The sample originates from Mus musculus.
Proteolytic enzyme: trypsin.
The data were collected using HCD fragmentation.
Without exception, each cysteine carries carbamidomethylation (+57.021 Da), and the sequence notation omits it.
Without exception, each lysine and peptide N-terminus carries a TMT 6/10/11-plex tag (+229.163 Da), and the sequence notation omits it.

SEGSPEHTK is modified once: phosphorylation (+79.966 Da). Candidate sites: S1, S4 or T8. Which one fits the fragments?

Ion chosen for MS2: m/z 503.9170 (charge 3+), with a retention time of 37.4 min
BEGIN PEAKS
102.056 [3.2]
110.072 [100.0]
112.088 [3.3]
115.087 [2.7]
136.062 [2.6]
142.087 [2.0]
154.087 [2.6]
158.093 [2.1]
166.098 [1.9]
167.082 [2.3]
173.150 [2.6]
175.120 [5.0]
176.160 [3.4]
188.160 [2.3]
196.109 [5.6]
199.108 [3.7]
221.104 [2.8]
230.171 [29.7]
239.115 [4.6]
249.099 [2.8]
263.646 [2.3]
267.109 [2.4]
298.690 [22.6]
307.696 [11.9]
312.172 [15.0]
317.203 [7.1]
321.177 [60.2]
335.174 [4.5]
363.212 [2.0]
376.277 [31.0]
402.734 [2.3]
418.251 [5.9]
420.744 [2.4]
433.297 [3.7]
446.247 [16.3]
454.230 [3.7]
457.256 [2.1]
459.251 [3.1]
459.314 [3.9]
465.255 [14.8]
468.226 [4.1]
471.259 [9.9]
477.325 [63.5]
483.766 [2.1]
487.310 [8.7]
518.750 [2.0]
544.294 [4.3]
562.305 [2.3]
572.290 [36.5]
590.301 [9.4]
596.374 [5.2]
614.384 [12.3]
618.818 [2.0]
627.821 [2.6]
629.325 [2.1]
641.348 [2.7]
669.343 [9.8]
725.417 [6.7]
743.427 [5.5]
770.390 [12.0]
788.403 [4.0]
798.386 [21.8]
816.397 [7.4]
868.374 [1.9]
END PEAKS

The modification is assigned to S4: SEGS(ph)PEHTK. b1 at 317.203 and b2 at 446.247: consistent with S4, not with S1. The assignment to S4 agrees with y3++ at 307.696, y2 at 477.325 and y3 at 614.384, while the assignment to T8 does not.

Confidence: 0.99
Peak assignments: 102.056: imm. E; 110.072: imm. H; 221.104: int. HT-H2O; 230.171: tag ion; 239.115: int. HT; 249.099: int. EH-H2O; 267.109: int. EH; 298.690: y3-H2O++; 307.696: y3++; 317.203: b1; 363.212: y4-H2O++; 376.277: y1; 418.251: a2; 420.744: y5++; 446.247: b2; 459.314: y2-H2O; 468.226: b7-H3PO4++; 471.259: parent-H3PO4+++; 477.325: y2; 483.766: y7-H3PO4++; 518.750: b8-H3PO4++; 572.290: b4-H3PO4; 596.374: y3-H2O; 614.384: y3; 669.343: b5-H3PO4; 725.417: y4-H2O; 743.427: y4; 798.386: b6-H3PO4